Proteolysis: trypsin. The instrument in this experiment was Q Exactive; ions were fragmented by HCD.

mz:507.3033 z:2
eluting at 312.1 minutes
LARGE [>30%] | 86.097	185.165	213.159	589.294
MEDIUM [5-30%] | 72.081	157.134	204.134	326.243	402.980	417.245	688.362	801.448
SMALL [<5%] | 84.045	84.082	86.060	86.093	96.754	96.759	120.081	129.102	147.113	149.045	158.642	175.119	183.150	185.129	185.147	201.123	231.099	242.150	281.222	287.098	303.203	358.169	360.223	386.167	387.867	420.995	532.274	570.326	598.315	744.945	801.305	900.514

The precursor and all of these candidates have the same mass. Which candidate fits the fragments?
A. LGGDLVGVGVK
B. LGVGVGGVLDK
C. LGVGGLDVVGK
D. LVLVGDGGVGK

The answer is D. Ion matches (b and y): 3 for A, 2 for B, 4 for C and 12 for D.

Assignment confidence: near certain
Peak labels: a2 = 185.165 | imm L/I = 86.097 | b2 = 213.159 | y7 = 589.294 | imm V = 72.081 | y9 = 801.448 | y8 = 688.362 | y5 = 417.245 | b3 = 326.243 | y2 = 204.134 | y1-H2O = 129.102 | y1 = 147.113 | y4 = 360.223 | y6 = 532.274 | imm K-NH3 = 84.082 | y3 = 303.203 | int GDGG = 287.098 | y10 = 900.514